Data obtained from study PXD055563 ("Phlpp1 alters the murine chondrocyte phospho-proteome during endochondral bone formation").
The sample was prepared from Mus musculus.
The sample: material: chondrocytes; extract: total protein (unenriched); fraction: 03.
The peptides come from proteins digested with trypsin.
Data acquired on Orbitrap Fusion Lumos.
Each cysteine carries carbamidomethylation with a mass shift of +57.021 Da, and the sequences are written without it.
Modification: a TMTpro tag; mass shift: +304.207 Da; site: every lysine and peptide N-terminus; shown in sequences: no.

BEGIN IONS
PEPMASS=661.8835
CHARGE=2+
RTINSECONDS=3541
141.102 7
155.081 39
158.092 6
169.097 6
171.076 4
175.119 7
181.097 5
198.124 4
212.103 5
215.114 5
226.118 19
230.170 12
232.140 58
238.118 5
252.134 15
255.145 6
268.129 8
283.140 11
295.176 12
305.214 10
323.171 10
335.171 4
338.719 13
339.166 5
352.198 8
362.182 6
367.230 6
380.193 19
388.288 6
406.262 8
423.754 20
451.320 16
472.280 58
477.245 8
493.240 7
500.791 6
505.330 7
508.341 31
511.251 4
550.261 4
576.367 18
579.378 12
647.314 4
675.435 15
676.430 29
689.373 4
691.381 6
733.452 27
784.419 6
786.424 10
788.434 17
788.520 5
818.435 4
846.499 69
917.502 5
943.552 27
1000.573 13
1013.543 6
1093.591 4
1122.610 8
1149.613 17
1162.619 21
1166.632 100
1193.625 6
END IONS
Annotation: [(175.119, "y1 +R"), (232.140, "y2 +G"), (268.129, "y5++ +TSD"), (818.435, "y8 +AVI"), (917.502, "y9 +V"), (406.262, "b1 +T"), (505.330, "b2 +V"), (576.367, "b3 +A"), (675.435, "b4 +V"), (788.520, "b5 +I"), (158.092, "y1-NH3"), (215.114, "y2-NH3"), (305.214, "tag ion")]
Proposed peptide: TVAVITSDGR (0.99)
Mods: only the fixed ones
Elemental formula: C50[13C]7H100N14[15N]2O19
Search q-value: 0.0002
Protein: U6 snRNA-associated Sm-like protein LSm8 (Lsm8, Q6ZWM4)
Protein's organism: Mus musculus
Precursor neutral mass: 1321.752 Da
Order not fixed by the main ion series: T6-D8